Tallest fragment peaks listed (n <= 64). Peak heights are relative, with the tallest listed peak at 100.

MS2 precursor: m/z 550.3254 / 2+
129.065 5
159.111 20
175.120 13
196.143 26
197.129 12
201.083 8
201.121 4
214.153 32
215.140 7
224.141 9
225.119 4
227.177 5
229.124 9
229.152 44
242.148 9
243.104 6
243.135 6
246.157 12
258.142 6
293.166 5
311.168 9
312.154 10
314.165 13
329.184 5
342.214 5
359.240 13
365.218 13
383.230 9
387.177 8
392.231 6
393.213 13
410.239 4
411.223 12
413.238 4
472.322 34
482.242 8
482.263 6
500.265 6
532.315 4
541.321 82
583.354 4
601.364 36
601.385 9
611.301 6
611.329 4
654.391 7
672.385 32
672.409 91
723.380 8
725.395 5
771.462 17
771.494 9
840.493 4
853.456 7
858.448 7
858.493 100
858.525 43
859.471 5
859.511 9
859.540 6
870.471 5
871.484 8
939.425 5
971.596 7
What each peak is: 175.120 = y1 | 246.157 = y2 | 359.240 = y3 | 472.322 = y4 | 601.364 = y5 | 672.409 = y6 | 771.462 = y7 | 858.493 = y8 | 971.596 = y9 | 242.148 = b2 | 329.184 = b3 | 342.214 = y3-NH3 | 583.354 = y5-H2O | 654.391 = y6-H2O | 840.493 = y8-H2O | 224.141 = b2-H2O | 225.119 = b2-NH3 | 311.168 = b3-H2O | 312.154 = b3-NH3 | 410.239 = b4-H2O | 411.223 = b4-NH3 | 482.263 = b5-NH3 | 611.301 = b6-NH3 | 214.153 = a2 | 541.321 = precursor-H2O^2 | 201.121 = int. IS | 215.140 = int. EL-CO | 227.177 = int. LL | 243.135 = int. EL | 258.142 = int. SVA | 413.238 = int. VAEL
ID: QISVAELLAR 0.99
Mods: none
Calculated monoisotopic mass: 1098.6397 Da
Error: -3.1 ppm
Share of listed intensity explained: 60%
Bond coverage: 9 of 9
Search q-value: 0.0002
Precursor neutral mass: 1098.636 Da
Residues the ladder does not order: none

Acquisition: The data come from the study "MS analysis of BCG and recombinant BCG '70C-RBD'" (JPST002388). Sample conditions: organism: Mycobacterium bovis BCG; medium: Sauton medium; extract: SDS-PAGE gel band, in-gel trypsin digest. Protease used: trypsin. The spectra were recorded on TripleTOF 5600.